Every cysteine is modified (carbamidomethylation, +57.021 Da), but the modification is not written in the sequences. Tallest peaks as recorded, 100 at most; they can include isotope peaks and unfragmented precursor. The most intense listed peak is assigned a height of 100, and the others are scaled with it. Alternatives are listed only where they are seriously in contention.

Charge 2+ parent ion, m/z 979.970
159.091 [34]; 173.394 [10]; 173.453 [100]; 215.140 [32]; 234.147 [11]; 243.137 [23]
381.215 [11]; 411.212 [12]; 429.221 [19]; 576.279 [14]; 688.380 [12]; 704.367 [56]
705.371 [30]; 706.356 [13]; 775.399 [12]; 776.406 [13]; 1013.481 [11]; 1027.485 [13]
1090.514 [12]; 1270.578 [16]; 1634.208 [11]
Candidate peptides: {"[+42.0106]-SIWFINEHDAPPEFSK": "85%", "another sequence or form": "15%"}
Mods: acetylation on the N-terminus
Matched intensity: 61%
From protein: Glycosyltransferase, group 1 family protein (HMPREF0397_1952, D5RFG7)
Location: 3-18
Species: Fusobacterium nucleatum
Neutral mass: 1957.925 Da
Ions assigned: 159.091 is imm W, 215.140 is a2, 234.147 is y2, 243.137 is b2, 381.215 is y3, 411.212 is b3-H2O, 429.221 is b3, 576.279 is b4, 704.367 is y6, 705.371 is y6 isotope, 775.399 is y7, 1027.485 is y9, 1270.578 is y11

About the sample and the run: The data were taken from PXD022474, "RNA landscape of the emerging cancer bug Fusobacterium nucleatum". The analysed material came from Fusobacterium nucleatum subsp. nucleatum ATCC 23726. The sample: strain: ATCC 23726. Protein digestion was performed with trypsin. Mass spectrometer Orbitrap Fusion, fragmentation HCD.